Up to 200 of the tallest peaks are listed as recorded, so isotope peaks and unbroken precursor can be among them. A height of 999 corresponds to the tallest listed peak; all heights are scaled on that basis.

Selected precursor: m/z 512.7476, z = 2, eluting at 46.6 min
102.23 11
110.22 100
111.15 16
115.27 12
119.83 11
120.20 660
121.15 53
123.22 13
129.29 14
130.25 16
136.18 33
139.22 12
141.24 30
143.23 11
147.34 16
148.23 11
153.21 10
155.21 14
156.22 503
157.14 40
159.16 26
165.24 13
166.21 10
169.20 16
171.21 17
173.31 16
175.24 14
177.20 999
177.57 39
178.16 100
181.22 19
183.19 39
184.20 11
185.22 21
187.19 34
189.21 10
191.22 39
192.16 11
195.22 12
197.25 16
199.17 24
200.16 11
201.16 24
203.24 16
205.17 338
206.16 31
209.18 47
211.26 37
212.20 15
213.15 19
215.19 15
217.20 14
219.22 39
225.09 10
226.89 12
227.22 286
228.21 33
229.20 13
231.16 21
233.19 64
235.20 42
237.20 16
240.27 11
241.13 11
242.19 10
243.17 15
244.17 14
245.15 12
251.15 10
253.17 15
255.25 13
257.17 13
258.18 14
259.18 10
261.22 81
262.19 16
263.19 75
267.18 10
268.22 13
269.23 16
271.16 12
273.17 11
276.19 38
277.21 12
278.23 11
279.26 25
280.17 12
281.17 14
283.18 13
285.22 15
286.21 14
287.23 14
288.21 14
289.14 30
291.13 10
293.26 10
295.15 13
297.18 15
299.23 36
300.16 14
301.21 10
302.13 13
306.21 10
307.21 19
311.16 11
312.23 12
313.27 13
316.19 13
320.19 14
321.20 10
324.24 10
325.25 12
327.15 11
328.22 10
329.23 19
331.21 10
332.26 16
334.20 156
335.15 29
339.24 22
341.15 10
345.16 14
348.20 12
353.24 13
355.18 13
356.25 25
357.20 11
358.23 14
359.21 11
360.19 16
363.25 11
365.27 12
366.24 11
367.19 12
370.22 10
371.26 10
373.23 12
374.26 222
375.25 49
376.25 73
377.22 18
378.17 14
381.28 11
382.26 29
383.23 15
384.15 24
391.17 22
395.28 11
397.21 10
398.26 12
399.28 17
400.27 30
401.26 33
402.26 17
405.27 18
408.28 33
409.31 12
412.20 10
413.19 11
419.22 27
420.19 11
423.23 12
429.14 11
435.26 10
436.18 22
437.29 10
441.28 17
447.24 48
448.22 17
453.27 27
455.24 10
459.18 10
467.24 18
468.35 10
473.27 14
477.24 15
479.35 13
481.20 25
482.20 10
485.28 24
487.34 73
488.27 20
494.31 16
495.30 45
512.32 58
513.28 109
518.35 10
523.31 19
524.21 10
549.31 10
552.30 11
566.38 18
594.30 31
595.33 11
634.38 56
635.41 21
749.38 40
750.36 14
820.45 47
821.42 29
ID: GFADFIFAH
Match confidence: high, 99%
Mods: none; Formula: C51H65N11O12; Monoisotopic mass: 1023.4814 Da; Precursor mass error: -0.8 ppm; Matched intensity: 50%; Bonds covered: 7 of 8; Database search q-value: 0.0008; Protein match: Dolichyl-diphosphooligosaccharide--protein glycosyltransferase subunit DAD1 (727568, A0A7M7LKT7); Cleavage: one end was not made by the enzyme; Residues the ladder does not order: G1-F2
Fragment assignments:
Imm-H	110.22
Imm-F	120.20
y1	156.22
a2	177.20
b2-18	187.19
b2	205.17
y2-18	209.18
y2	227.22
b3	276.19
y3-18	356.25
y3	374.26
b4	391.17
y4	487.34
y4 isotope	488.27
y5	634.38
y5 isotope	635.41
y6	749.38
y6 isotope	750.36
y7	820.45
y7 isotope	821.42

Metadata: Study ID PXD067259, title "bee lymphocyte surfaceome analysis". Sampled organism(s): Apis mellifera. Conditions of this sample: material: hemocytes; extract: cell-surface tryptic shaving peptides. Proteolysis was carried out with trypsin. Instrument = Orbitrap Exploris 240; fragmentation = HCD. Low-resolution MS/MS; allow 0.5 m/z on fragment masses.